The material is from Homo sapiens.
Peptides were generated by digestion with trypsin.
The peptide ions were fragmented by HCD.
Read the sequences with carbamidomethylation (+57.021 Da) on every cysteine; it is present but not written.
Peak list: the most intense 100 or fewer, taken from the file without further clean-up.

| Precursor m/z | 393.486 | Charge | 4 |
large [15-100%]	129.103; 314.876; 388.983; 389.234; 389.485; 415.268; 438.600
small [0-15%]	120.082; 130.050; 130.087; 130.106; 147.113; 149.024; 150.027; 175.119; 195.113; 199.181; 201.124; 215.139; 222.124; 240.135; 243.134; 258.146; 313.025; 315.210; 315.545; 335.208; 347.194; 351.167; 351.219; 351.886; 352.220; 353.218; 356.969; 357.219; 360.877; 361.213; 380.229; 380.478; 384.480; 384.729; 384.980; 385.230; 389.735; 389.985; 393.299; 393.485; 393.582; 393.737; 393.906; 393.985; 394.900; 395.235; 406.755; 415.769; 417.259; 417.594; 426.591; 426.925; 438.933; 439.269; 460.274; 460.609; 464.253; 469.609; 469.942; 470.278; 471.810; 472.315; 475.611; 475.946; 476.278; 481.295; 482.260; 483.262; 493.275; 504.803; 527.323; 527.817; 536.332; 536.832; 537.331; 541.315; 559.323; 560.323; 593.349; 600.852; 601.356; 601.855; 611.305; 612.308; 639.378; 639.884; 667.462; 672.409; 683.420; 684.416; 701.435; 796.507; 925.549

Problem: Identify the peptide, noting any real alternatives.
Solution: EKLEELKRVVAEK
P(correct): 99%

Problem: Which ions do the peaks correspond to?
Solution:
m/z 129.10: y1-H2O
m/z 130.09: y1-NH3
m/z 130.11: y1-H2O isotope
m/z 147.11: y1
m/z 215.14: LE-CO internal
m/z 240.14: b2-H2O
m/z 243.13: LE internal
m/z 258.15: b2
m/z 314.88: y8 3+
m/z 315.21: y8 3+ isotope
m/z 315.55: y8 3+ 2nd isotope
m/z 347.19: y3
m/z 351.22: y6 2+
m/z 353.22: b3-H2O
m/z 388.98: prec-H2O 4+
m/z 389.23: prec-NH3 4+
m/z 389.49: prec-NH3 4+ isotope
m/z 389.74: prec-NH3 4+ 2nd isotope
m/z 389.99: prec-NH3 4+ 3rd isotope
m/z 393.49: prec 4+
m/z 393.74: prec 4+ isotope
m/z 393.99: prec 4+ 2nd isotope
m/z 406.76: y7-NH3 2+
m/z 415.27: y7 2+
m/z 415.77: y7 2+ isotope
m/z 438.60: y11 3+
m/z 438.93: y11 3+ isotope
m/z 439.27: y11 3+ 2nd isotope
m/z 471.81: y8 2+
m/z 472.32: y8 2+ isotope
m/z 475.61: b12 3+
m/z 475.95: b12 3+ isotope
m/z 476.28: b12 3+ 2nd isotope
m/z 481.30: y12 3+
m/z 482.26: b4-H2O
m/z 483.26: b4-H2O isotope
m/z 527.32: y5-H2O
m/z 527.82: y9-NH3 2+
m/z 536.33: y9 2+
m/z 536.83: y9 2+ isotope
m/z 537.33: y9 2+ 2nd isotope
m/z 600.85: y10 2+
m/z 601.36: y10 2+ isotope
m/z 601.86: y10 2+ 2nd isotope
m/z 611.31: b5-H2O
m/z 612.31: b5-H2O isotope
m/z 683.42: y6-H2O
m/z 701.44: y6

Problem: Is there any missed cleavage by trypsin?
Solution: 3 missed: after K2, K7 and R8.

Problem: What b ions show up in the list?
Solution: b2 and b12.